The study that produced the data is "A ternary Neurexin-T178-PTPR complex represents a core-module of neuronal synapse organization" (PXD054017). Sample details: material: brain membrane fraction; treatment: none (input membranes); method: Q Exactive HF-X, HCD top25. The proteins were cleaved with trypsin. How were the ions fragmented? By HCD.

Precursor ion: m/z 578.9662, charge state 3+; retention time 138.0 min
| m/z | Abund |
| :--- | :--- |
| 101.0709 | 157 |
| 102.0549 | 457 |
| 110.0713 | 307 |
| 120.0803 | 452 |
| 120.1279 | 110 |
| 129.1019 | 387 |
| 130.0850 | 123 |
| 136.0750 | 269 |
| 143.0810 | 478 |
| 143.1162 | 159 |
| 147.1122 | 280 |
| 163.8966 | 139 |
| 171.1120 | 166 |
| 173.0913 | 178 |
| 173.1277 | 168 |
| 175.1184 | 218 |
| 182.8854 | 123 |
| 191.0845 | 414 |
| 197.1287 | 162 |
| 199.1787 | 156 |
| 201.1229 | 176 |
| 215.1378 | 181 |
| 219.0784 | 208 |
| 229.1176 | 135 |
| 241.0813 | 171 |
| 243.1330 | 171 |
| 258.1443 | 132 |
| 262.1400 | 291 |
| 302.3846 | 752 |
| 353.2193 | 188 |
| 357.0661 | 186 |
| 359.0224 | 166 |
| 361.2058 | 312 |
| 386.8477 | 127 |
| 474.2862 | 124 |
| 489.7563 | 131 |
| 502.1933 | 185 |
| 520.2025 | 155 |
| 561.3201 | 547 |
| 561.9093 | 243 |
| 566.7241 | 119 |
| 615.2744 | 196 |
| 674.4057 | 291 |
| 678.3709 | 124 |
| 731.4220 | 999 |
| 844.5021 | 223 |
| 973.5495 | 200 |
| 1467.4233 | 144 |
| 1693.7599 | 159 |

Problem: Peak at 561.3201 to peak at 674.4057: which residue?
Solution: Gap of 113.0856 observed, consistent with residue mass 113.0841 for leucine or isoleucine (L/I).

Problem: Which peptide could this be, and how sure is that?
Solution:
1. SMTAELEELGLSLVDK, firm, 99%

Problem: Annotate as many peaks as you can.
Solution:
  102.0549 E immonium
  129.1019 y1-H2O
  130.0850 y1-NH3
  147.1122 y1
  191.0845 a2
  219.0784 b2
  258.1443 int. GLS
  262.1400 y2
  361.2058 y3
  474.2862 y4
  502.1933 b5-H2O
  520.2025 b5
  561.3201 y5
  615.2744 b6-H2O
  674.4057 y6
  731.4220 y7
  844.5021 y8
  973.5495 y9

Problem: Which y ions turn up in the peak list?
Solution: y1, y2, y3, y4, y5, y6, y7, y8 and y9.

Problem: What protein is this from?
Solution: SH3 and multiple ankyrin repeat domains protein 2 (Shank2, Q80Z38, Mus musculus), residues 372 to 387; it is shared, with other genes numbering 1.

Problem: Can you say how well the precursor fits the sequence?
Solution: Using the theoretical m/z of 578.9658, one obtains an error of +0.6 ppm.

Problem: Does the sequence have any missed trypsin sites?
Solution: Missed cleavages: none.